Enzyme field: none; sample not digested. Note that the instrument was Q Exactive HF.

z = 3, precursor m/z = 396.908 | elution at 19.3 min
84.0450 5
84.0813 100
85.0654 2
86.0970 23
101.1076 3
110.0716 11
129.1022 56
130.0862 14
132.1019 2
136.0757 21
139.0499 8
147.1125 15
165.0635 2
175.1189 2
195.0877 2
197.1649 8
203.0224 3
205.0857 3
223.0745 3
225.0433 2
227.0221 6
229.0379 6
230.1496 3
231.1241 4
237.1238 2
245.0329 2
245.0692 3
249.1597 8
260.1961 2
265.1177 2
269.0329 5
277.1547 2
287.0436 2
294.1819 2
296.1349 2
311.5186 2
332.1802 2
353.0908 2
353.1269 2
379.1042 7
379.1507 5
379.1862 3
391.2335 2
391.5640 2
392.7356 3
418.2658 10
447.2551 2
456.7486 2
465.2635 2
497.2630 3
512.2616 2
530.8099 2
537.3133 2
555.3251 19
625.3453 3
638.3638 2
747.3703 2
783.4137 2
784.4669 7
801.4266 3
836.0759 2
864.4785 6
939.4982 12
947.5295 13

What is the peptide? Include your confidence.
KLYTKHGTLK
Match probability: 99%

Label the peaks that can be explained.
84.0813 imm K-NH3; 86.0970 imm L/I; 101.1076 a1; 110.0716 imm H; 129.1022 y1-H2O; 130.0862 y1-NH3; 136.0757 imm Y; 147.1125 y1; 260.1961 y2; 296.1349 internal HGT; 391.2335 parent-NH3³⁺; 391.5640 parent-NH3³⁺+i; 392.7356 y7²⁺; 418.2658 y4; 456.7486 b8-NH3²⁺; 465.2635 b8²⁺; 530.8099 y9²⁺; 537.3133 y5-H2O; 555.3251 y5; 784.4669 y7; 947.5295 y8

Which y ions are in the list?
y1, y2, y4, y5, y7, y8 and y9.

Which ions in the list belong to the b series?
b8.

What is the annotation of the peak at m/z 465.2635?
You are looking at b8²⁺ at m/z 465.2635, which corresponds to the first 8 residues (KLYTKHGT), charge 2+.